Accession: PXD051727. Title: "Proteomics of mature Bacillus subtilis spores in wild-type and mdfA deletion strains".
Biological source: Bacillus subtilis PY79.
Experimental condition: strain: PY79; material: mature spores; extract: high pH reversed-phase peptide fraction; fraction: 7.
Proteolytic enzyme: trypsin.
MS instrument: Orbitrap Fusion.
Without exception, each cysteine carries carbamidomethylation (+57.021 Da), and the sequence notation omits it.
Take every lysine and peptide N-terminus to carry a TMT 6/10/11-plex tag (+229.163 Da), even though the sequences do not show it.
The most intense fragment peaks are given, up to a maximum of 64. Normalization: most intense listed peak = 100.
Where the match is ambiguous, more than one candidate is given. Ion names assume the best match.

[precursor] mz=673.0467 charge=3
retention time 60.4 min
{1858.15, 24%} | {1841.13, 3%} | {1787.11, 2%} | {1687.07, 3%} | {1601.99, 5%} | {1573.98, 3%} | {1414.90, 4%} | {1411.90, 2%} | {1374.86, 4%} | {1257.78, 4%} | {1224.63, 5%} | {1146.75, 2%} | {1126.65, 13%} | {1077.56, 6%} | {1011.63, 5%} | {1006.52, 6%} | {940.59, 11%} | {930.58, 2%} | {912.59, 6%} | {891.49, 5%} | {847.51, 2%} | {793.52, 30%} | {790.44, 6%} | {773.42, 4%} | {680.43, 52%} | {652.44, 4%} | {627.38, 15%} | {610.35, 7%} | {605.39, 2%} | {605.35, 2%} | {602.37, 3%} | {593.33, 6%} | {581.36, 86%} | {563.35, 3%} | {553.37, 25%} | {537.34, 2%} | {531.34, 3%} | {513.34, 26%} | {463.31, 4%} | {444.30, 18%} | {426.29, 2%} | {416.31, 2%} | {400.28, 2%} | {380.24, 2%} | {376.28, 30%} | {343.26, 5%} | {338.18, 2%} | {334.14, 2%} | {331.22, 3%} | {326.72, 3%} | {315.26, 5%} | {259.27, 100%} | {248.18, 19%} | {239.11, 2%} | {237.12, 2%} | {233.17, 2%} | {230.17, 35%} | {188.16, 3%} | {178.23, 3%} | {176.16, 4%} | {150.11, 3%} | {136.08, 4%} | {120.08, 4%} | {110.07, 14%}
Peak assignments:
* 376.28 = y1 +K
* 513.34 = y2 +H
* 627.38 = y3 +N
* 790.44 = y4 +Y
* 891.49 = y5 +T
* 1006.52 = y6 +D
* 1077.56 = y7 +A
* 1224.63 = y8 +F
* 343.26 = b1 +L
* 444.30 = b2 +T
* 581.36 = b3 +H
* 680.43 = b4 +V
* 793.52 = b5 +L
* 940.59 = b6 +F
* 1011.63 = b7 +A
* 1126.65 = b8 +D
* 610.35 = y3-NH3
* 773.42 = y4-NH3
* 426.29 = b2-H2O
* 563.35 = b3-H2O
* 605.35 = b9-H2O 2+
* 315.26 = a1
* 416.31 = a2
* 553.37 = a3
* 652.44 = a4
* 912.59 = a6
* 239.11 = internal-TH
* 334.14 = internal-FAD
* 338.18 = internal-THV
* 110.07 = Imm-H
* 120.08 = Imm-F
* 136.08 = Imm-Y
* 230.17 = whole tag
Peptide: LTHVLFADTYNHK
Match confidence: 99%
PTMs: only the fixed ones; Formula: C88[13C]8H147N21[15N]2O24; Calculated monoisotopic mass: 2016.1198 Da; Mass error: -0.8 ppm; Intensity explained: 66%; From protein: Protein IolH (iolH, P42418); Residues: 200-212; Precursor neutral mass: 2016.118 Da
Likely interfering peptide: TISAPLKLETQK, charge 3, m/z 672.76; its peaks: b3 531.34, b4 602.37, y3 605.39, y5 847.51, b9 1411.90, y8 1414.90